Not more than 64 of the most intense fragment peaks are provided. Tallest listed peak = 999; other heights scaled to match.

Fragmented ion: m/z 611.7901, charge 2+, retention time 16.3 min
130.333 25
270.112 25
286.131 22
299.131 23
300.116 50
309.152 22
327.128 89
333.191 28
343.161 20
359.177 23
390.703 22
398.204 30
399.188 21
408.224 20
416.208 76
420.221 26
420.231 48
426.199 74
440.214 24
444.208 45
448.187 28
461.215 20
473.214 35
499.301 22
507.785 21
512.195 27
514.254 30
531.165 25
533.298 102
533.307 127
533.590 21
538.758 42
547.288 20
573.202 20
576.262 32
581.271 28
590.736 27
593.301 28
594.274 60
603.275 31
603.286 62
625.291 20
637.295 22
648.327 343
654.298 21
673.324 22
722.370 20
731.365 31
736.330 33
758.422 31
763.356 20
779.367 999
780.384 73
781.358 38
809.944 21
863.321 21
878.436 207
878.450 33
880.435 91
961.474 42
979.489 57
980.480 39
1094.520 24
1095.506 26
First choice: GADTVMDLSTGR
Confidence in the match: very strong, 99%
Mods: none; Calculated mass: 1221.5660 Da; Error: -0.2 ppm; Share of listed intensity explained: 57%; Backbone bonds with an ion: 8 of 11; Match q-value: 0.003; Protein: Phosphomethylpyrimidine synthase (thiC, Q9A6Q5); Neutral mass: 1221.566 Da
Explained peaks: b4-H2O+ = 327.128, y3+ = 333.191, y4+ = 420.221, b5-H2O+ = 426.199, b5+ = 444.208, y5+ = 533.307, y10-H2O++ = 538.758, precursor-NH3++ = 603.275, y6+ = 648.327, y7+ = 779.367, y8+ = 878.436, y9-H2O+ = 961.474, y9+ = 979.489, y10+ = 1094.520

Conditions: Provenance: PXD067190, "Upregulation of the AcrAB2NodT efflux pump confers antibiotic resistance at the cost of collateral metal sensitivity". Sampled organism(s): Caulobacter vibrioides. Exponential cultures treated 1 h with 190 µM CuSO4, fixed in paraformaldehyde, lysed by cell disruption with SDS; FASP digestion; nanoElute C18 nano-LC on timsTOF Pro with PASEF acquisition. Experimental condition: material: whole cells (total protein fraction). Digestion of the proteins employed trypsin. Spectra were acquired on timsTOF Pro.